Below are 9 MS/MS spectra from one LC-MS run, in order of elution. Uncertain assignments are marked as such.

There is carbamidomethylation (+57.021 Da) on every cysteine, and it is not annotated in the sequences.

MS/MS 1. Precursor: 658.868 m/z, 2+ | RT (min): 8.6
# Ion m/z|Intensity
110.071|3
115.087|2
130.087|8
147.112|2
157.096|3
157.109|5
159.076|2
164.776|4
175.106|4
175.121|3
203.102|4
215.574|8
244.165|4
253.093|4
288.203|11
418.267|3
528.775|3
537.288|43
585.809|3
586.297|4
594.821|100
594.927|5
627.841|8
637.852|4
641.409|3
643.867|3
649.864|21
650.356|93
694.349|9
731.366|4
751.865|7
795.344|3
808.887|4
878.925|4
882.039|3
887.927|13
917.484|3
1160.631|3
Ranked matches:
1) RVSSATESVRPK [fairly high, 90%]
Molecular formula: C54H97N19O19
Matched intensity: 45%
Source protein: DUF3618 domain-containing protein (FRAAL0499, Q0RTC7)
Ion assignments: 130.087 (y1-NH3), 147.112 (y1), 159.076 (SA internal), 244.165 (y2), 528.775 (b10-NH3++), 537.288 (b10++), 585.809 (b11++), 649.864 (prec-H2O++), 650.356 (prec-NH3++), 731.366 (b7), 1160.631 (y11)

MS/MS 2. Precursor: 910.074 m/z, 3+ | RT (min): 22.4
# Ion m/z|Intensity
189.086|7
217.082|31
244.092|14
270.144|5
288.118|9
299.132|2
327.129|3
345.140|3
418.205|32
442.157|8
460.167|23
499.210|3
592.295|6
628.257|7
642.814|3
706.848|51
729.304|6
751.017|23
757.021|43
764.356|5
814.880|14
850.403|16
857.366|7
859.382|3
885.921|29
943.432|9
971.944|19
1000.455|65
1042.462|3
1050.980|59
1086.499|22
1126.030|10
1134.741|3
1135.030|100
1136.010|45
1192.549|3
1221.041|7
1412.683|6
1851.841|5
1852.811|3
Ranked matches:
1) TDAGDPATGGDAATDGATPARPTGADGGER [high, 99%]
Molecular formula: C107H170N36O48
Matched intensity: 82%
Source protein: PLL-like beta propeller domain-containing protein (FRAAL2217, Q0RNM0)
Ion assignments: 189.086 (a2), 217.082 (b2), 244.092 (DAG internal), 270.144 (PAT internal), 288.118 (b3), 327.129 (b4-H2O), 345.140 (b4), 418.205 (y4), 442.157 (b5-H2O), 460.167 (b5), 592.295 (y12++), 628.257 (b7), 642.814 (y13++), 706.848 (y15++), 729.304 (b8), 764.356 (y16++), 814.880 (y17++), 850.403 (y18++), 859.382 (y9), 885.921 (y19++), 943.432 (y20++), 971.944 (y21++), 1000.455 (y22++), 1042.462 (y23-NH3++), 1050.980 (y23++), 1086.499 (y24++), 1126.030 (y25-H2O++), 1135.030 (y25++), 1192.549 (y26++), 1221.041 (y27++), 1412.683 (y15), 1852.811 (b21-NH3)

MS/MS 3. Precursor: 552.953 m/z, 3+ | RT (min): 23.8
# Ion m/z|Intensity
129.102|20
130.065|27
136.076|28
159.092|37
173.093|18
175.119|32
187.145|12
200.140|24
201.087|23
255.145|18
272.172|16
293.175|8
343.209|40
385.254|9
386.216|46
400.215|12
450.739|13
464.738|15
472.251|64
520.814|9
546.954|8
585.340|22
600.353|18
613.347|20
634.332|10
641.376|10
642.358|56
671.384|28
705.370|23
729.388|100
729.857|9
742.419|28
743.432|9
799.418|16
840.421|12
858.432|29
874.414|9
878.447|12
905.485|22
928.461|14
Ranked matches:
1) AKRQEWESGLEAPR [high, 99%]
Molecular formula: C71H113N23O23
Matched intensity: 59%
Source protein: Translation initiation factor IF-2 (infB, Q0RDS4)
Ion assignments: 159.092 (immonium W), 175.119 (y1), 200.140 (b2), 255.145 (y2-NH3), 272.172 (y2), 293.175 (y5++), 343.209 (y3), 400.215 (b6++), 464.738 (b7++), 472.251 (y4), 546.954 (prec-H2O+++), 585.340 (y5), 613.347 (b5), 642.358 (y6), 729.388 (y7), 799.418 (b6), 840.421 (y8-H2O), 858.432 (y8), 928.461 (b7)
Likely co-fragmented peptide: AEYAASQPLR (2+), giving 201.087 (b2), 385.254 (y3), 671.384 (y6), 742.419 (y7), 905.485 (y8)

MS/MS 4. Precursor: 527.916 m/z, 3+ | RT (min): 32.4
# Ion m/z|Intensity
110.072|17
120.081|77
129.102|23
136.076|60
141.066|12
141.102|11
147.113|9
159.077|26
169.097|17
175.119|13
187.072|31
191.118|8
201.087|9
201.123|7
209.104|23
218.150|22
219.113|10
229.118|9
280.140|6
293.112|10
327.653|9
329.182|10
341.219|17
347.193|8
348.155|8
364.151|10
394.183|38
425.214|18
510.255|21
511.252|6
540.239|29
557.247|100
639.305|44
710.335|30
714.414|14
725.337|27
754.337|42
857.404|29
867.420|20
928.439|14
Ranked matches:
1) HAANYPAFAEYEAK [high, 99%]
Molecular formula: C73H100N18O22
Matched intensity: 74%
Source protein: Uncharacterized protein (FRAAL1295, Q0RR66)
Ion assignments: 110.072 (immonium H), 120.081 (immonium F), 129.102 (y1-H2O), 136.076 (immonium Y), 141.102 (PA-CO internal), 147.113 (y1), 169.097 (PA internal), 191.118 (AF-CO internal), 201.087 (AE internal), 201.123 (y2-NH3), 209.104 (b2), 218.150 (y2), 219.113 (AF internal), 280.140 (b3), 293.112 (EY internal), 327.653 (b6++), 329.182 (y3-H2O), 347.193 (y3), 348.155 (FAE internal), 364.151 (AEY internal), 394.183 (b4), 510.255 (y4), 557.247 (b5), 639.305 (y5), 710.335 (y6), 725.337 (b7), 857.404 (y7), 928.439 (y8)
Likely co-fragmented peptide: GELDVDSYR (2+), giving 175.119 (y1), 187.072 (b2), 425.214 (y3), 540.239 (y4), 754.337 (y6), 867.420 (y7)

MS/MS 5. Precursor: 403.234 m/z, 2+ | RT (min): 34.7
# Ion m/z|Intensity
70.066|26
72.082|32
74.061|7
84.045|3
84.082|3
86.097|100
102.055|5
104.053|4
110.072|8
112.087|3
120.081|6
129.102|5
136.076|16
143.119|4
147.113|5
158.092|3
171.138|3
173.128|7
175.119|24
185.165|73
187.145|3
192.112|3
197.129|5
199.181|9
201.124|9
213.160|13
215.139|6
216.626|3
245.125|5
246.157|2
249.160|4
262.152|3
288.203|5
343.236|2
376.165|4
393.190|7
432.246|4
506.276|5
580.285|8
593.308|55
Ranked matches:
1) LVSLMSR [high, 99%]
Molecular formula: C34H64N10O10S
Matched intensity: 71%
Source protein: Molybdenum binding protein (modA, Q0RC93)
Ion assignments: 72.082 (immonium V), 86.097 (immonium L/I), 104.053 (immonium M), 112.087 (immonium R-NH3), 158.092 (y1-NH3), 173.128 (SL-CO internal), 175.119 (y1), 185.165 (a2), 201.124 (SL internal), 213.160 (b2), 245.125 (y2-NH3), 262.152 (y2), 376.165 (y3-NH3), 393.190 (y3), 506.276 (y4), 593.308 (y5)

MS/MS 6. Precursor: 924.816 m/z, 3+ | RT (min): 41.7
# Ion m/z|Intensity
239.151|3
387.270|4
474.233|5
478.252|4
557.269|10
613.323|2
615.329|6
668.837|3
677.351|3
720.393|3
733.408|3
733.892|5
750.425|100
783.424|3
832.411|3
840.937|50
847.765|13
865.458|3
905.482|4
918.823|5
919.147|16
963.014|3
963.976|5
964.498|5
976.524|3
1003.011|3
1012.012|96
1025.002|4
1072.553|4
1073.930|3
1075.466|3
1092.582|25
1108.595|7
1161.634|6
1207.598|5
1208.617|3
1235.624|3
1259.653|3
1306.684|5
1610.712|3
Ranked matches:
1) VREGDRIEVGNQIVDGAVDPHEVLR [fairly high, 90%]
Molecular formula: C117H194N38O40
Matched intensity: 83%
Source protein: DNA-directed RNA polymerase subunit beta' (rpoC, Q0RRS9)
Ion assignments: 239.151 (b2-NH3), 387.270 (y3), 478.252 (b8++), 557.269 (b5), 613.323 (b11++), 668.837 (b12-NH3++), 677.351 (b12++), 733.408 (y6-NH3), 733.892 (b13++), 750.425 (y6), 783.424 (b14++), 840.937 (b15++), 865.458 (y7), 918.823 (prec-H2O+++), 919.147 (prec-NH3+++), 1003.011 (b19-H2O++), 1012.012 (b19++), 1092.582 (y10), 1108.595 (y20++), 1207.598 (y11), 1208.617 (b11-NH3), 1306.684 (y12)

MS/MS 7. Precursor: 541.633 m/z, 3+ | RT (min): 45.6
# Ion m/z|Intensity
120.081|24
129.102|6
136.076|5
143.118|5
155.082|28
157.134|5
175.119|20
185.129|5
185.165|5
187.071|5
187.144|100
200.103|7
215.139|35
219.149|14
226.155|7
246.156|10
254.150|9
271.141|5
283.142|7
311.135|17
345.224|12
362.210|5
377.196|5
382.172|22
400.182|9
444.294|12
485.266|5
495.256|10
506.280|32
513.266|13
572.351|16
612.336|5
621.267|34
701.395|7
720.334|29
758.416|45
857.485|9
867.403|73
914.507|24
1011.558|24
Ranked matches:
1) EAGAALVPGVGEQVVAR [high, 99%]
Molecular formula: C70H119N21O23
Matched intensity: 49%
Source protein: Sugar transport protein (ABC superfamily, atp_bind) (N-terminal) putative phenotypic repressor of mal operon (C-terminal) (FRAAL3762, Q0RJA7)
Ion assignments: 155.082 (PG internal), 157.134 (AL-CO internal), 175.119 (y1), 185.129 (AL internal), 187.071 (GE internal), 200.103 (AGA internal), 246.156 (y2), 254.150 (VPG internal), 271.141 (AGAA internal), 311.135 (b4-H2O), 345.224 (y3), 382.172 (b5-H2O), 400.182 (b5), 444.294 (y4), 495.256 (b6-H2O), 506.280 (y10++), 513.266 (b6), 572.351 (y5), 612.336 (b7), 701.395 (y6), 758.416 (y7), 857.485 (y8), 914.507 (y9), 1011.558 (y10)

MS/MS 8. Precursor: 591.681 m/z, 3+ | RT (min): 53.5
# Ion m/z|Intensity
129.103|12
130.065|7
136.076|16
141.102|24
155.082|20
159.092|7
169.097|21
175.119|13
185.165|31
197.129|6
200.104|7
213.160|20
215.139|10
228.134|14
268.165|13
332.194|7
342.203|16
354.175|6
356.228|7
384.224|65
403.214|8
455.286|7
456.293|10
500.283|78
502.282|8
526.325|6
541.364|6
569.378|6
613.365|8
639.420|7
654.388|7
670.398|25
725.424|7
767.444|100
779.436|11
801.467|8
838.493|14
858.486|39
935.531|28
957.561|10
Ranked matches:
1) LVELLAAGAPAPGLPAGGAK [high, 99%]
Molecular formula: C81H137N21O23
Matched intensity: 65%
Source protein: Acetylornithine aminotransferase (argD, Q0RFA9)
Ion assignments: 129.103 (y1-H2O), 141.102 (AP-CO internal), 155.082 (PG internal), 169.097 (AP internal), 185.165 (a2), 200.104 (AAG internal), 213.160 (b2), 268.165 (PGL internal), 332.194 (y4), 342.203 (b3), 354.175 (PAGGA internal), 384.224 (y9++), 455.286 (b4), 500.283 (y6), 613.365 (y7), 767.444 (y9), 935.531 (y11)

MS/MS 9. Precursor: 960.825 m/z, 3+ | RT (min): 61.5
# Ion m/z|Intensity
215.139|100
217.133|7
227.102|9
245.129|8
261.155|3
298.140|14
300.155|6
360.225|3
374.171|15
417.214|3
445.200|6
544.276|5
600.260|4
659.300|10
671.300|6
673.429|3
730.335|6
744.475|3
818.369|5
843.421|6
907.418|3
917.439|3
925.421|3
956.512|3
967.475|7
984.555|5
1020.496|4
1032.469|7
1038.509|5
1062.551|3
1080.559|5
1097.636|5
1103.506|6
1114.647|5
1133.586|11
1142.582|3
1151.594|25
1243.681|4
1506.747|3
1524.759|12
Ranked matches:
1) LIGLGEGPDDLAPFEPEAFVDALLGEPV [low, 60%]
Ion assignments: 215.139 (y2), 217.133 (PF-CO internal), 227.102 (EP internal), 245.129 (PF internal), 298.140 (PEA internal), 300.155 (LGE internal), 374.171 (PFE internal), 544.276 (PEAFV internal), 659.300 (PEAFVD internal), 671.300 (PFEPEA internal), 967.475 (b10), 1062.551 (b11-H2O), 1080.559 (b11), 1133.586 (b12-H2O), 1151.594 (b12), 1506.747 (b15-H2O), 1524.759 (b15)

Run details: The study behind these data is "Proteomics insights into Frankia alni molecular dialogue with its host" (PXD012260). This sample is of Frankia alni ACN14a origin. Sample details: strain: ACN14a. The proteins had been digested by trypsin. Spectra were acquired on Q Exactive.